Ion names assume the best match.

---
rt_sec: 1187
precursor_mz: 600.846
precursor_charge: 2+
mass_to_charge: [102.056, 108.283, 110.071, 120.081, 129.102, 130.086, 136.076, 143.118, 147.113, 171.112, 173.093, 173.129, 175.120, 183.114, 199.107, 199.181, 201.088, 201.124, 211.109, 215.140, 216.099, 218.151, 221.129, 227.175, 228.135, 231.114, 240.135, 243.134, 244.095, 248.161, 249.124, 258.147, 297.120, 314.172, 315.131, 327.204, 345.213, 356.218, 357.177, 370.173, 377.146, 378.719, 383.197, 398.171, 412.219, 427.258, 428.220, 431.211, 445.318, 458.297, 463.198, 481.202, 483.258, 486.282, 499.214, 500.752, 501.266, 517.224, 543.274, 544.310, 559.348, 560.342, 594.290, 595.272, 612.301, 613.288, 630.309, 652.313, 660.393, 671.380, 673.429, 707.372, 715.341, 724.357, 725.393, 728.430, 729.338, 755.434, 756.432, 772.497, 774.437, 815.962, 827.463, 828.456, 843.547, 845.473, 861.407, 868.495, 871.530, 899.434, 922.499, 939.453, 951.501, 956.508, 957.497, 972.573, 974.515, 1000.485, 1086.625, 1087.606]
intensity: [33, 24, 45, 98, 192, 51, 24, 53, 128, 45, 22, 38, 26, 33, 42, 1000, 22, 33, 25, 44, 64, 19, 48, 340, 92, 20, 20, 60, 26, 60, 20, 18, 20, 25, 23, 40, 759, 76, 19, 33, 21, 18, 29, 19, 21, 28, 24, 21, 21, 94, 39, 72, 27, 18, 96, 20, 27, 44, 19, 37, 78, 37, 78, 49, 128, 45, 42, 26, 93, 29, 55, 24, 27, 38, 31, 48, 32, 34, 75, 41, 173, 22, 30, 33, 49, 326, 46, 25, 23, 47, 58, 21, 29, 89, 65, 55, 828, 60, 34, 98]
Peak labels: 147.113 (y1+); 248.161 (y2+); 345.213 (y3+); 458.297 (y4+); 559.348 (y5+); 660.393 (y6+); 774.437 (y7+); 845.473 (y8+); 974.515 (y9+); 1087.606 (y10+); 227.175 (b2+); 356.218 (b3+); 427.258 (b4+); 129.102 (y1-H2O+); 130.086 (y1-NH3+); 327.204 (y3-H2O+); 756.432 (y7-H2O+); 378.719 (y7-H2O++); 827.463 (y8-H2O+); 956.508 (y9-H2O+); 957.497 (y9-NH3+); 199.181 (a2+); 171.112 (int PT-CO); 173.093 (int EA-CO); 199.107 (int PT); 201.088 (int EA); 215.140 (int TI); 216.099 (int NT); 243.134 (int IE); 297.120 (int EAN-H2O); 314.172 (int IEA); 315.131 (int EAN); 102.056 (imm. E)
Candidate: LIEANTTIPTK (confidence 99%)
PTMs: none | Cleavages seen: 10 of 10 | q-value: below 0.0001 | Species: Cellulophaga lytica | Observed mass: 1199.677 Da

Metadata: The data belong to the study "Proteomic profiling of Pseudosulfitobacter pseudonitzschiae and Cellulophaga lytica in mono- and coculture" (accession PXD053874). Species in the dataset: Cellulophaga lytica and Pseudosulfitobacter pseudonitzschiae. Recorded for this sample: material: cells from agar colonies; medium: RMAR agar (1.2% agar). The peptides result from digestion with trypsin. Mass spectrometer: Orbitrap Exploris 480. Fragmentation method: HCD.